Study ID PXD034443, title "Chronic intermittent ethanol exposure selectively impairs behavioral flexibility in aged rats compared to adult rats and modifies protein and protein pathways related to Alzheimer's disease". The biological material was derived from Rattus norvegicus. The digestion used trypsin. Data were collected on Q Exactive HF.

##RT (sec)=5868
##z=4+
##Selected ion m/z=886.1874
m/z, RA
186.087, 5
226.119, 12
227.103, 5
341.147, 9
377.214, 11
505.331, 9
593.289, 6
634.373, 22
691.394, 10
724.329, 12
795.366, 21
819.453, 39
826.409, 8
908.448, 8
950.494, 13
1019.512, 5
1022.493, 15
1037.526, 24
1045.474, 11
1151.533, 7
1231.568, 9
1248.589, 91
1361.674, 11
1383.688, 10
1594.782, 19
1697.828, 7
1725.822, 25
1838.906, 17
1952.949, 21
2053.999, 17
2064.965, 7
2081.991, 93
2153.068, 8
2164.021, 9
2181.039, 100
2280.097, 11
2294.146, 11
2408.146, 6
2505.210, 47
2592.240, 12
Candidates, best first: no peptide assigned